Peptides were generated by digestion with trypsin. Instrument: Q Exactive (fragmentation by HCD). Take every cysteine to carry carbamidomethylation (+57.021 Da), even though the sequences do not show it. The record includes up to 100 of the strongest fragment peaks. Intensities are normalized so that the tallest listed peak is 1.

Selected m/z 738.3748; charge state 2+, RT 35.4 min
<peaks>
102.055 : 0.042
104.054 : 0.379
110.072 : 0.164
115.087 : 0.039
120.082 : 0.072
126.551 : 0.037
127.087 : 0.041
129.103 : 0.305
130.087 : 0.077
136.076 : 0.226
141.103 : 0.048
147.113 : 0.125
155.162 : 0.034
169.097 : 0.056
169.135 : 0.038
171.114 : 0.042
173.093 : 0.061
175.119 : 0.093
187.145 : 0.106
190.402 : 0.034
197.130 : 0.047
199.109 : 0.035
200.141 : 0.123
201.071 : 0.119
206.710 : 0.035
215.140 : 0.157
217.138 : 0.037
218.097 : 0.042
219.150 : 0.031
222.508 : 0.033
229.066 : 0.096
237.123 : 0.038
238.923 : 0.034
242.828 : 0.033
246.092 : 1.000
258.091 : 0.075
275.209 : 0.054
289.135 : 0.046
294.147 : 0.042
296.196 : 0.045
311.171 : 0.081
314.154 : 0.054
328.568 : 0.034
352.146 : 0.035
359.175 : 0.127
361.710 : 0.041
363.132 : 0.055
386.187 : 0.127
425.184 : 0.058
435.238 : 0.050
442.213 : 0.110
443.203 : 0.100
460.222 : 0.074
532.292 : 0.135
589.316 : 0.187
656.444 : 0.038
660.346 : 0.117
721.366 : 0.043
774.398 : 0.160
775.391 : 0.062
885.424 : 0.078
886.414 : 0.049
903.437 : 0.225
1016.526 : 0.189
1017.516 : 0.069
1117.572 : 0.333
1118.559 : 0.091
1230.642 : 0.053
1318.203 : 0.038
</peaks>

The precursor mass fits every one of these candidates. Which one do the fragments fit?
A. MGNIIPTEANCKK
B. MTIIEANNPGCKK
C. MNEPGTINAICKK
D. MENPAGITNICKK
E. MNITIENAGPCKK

E. The matched b and y ions number 3 for A, 4 for B, 5 for C, 3 for D and 14 for E.

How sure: confident
Interpreted peaks: y1 at 147.113; y2 at 275.209; y3 at 435.238; y4 at 532.292; y5 at 589.316; y6 at 660.346; y7 at 774.398; y8 at 903.437; y9 at 1016.526; y10 at 1117.572; y11 at 1230.642; b2 at 246.092; b3 at 359.175; b4 at 460.222; y1-H2O at 129.103; y1-NH3 at 130.087; y8-H2O at 885.424; y8-NH3 at 886.414; b2-NH3 at 229.066; b4-H2O at 442.213; b4-NH3 at 443.203; a2 at 218.097; int(IT-CO) at 187.145; int(IT-H2O) at 197.130; int(IT) at 215.140; int(PC) at 258.091; int(CK) at 289.135; int(PCK) at 386.187; E immonium at 102.055; M immonium at 104.054